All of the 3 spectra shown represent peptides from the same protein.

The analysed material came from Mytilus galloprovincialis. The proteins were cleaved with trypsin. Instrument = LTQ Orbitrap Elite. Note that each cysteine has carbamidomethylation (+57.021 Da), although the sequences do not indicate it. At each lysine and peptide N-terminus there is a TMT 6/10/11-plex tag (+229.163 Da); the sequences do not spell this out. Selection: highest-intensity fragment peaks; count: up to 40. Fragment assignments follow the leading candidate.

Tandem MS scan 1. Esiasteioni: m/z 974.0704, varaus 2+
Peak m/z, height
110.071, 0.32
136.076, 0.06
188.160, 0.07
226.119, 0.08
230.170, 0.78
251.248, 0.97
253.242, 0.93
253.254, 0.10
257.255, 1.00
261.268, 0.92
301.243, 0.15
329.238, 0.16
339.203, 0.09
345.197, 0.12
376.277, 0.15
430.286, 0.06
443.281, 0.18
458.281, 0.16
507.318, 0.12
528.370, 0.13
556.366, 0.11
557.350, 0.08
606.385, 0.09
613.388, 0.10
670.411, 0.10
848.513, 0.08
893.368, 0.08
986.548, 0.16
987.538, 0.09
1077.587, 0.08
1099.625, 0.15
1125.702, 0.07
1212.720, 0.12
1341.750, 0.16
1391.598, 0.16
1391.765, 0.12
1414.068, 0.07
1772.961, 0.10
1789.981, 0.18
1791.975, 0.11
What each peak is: 230.170 [intact tag]; 301.243 [a1]; 329.238 [b1]; 376.277 [y1]; 443.281 [b2]; 507.318 [y2]; 528.370 [a3]; 556.366 [b3]; 606.385 [y3]; 613.388 [b4]; 670.411 [b5]; 848.513 [y5]; 986.548 [b8]; 1099.625 [b9]; 1212.720 [b10]; 1341.750 [b11]; 1391.765 [y11]
Top candidate: VNIGGTTNLLEVMK, probability 0.99

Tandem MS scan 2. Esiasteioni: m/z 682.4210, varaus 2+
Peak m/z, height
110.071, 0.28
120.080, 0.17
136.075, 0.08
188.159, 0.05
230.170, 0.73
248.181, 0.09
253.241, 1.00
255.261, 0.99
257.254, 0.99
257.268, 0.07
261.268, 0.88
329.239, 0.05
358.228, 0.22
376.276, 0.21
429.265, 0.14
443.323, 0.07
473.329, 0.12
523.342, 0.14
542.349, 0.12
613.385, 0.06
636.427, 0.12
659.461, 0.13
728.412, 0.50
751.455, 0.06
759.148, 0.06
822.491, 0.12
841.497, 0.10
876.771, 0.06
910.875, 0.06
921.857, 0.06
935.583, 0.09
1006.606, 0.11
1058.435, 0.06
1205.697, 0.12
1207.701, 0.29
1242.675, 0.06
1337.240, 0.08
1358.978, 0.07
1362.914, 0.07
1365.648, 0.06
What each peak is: 120.080 [F immonium]; 230.170 [intact tag]; 358.228 [b1]; 376.276 [y1]; 429.265 [b2]; 523.342 [y2]; 542.349 [b3]; 613.385 [b4]; 636.427 [y3]; 728.412 [b5]; 751.455 [y4]; 822.491 [y5]; 841.497 [b6]; 935.583 [y6]; 1006.606 [y7]
Top candidate: QALADLFK, probability 0.99

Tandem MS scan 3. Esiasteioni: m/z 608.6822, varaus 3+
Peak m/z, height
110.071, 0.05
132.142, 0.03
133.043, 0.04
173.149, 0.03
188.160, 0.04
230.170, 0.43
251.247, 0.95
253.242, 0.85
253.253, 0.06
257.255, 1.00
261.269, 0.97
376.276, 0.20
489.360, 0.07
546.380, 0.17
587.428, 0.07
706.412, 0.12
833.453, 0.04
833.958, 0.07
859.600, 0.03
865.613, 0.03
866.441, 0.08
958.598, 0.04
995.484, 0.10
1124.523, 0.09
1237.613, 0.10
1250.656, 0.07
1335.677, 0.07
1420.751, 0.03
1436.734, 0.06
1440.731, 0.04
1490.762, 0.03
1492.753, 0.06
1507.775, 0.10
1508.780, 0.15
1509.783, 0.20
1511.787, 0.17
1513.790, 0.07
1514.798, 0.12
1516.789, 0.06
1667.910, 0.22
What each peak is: 133.043 [C(cam) immonium]; 230.170 [intact tag]; 376.276 [y1]; 489.360 [y2]; 546.380 [y3]; 587.428 [b1]; 706.412 [y4]; 866.441 [y5]; 958.598 [b4]; 995.484 [y6]; 1124.523 [y7]; 1237.613 [y8]; 1335.677 [b7]
Top candidate: KIEECCGLK, probability 0.99

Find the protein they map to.
UDP-glucose 4-epimerase (MGAL_10B002216, A0A8B6EYS4).

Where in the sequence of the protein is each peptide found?
QALADLFK (94-101), VNIGGTTNLLEVMK (130-143), KIEECCGLK (280-288).

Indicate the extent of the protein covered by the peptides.
Coverage 8% (31/374 residues).